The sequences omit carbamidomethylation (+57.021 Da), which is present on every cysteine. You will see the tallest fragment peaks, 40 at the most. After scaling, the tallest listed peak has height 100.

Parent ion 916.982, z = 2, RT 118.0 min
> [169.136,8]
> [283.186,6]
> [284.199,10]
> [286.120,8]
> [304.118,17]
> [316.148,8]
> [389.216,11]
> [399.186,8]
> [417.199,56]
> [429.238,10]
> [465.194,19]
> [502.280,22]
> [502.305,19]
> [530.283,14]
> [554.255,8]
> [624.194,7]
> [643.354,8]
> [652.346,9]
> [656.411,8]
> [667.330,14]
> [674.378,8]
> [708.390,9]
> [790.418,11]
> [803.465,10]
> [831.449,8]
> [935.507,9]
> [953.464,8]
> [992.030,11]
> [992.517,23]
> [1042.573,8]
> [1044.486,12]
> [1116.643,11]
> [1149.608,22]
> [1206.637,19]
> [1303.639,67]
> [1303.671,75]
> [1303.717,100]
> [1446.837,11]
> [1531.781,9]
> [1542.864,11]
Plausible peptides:
#1 ITSDIPGPVYFYYGLK: 0.90
Modified residues: none; Molecular formula: C90H129N17O24; Share of listed intensity explained: 36%; Organism: Fasciola hepatica; Neutral mass: 1831.949 Da; Residues the ladder does not order: I1-S3, P8-V9, Y12-K16
Identified fragments: 1303.671 -> y11; 417.199 -> b4; 1149.608 -> y9; 1206.637 -> y10; 304.118 -> TSD internal; 530.283 -> b5; 790.418 -> y6; 652.346 -> y11 2+; 1531.781 -> y13; 643.354 -> y5; 399.186 -> b4-H2O; 953.464 -> y7

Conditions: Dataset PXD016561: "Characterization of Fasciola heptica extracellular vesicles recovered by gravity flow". The sample was taken from Fasciola hepatica. Experimental condition: material: extracellular vesicles from excretory-secretory products; time: adult stage, 5 h culture; extract: gravity flow dialysis isolation. Proteins were subjected to digestion with trypsin.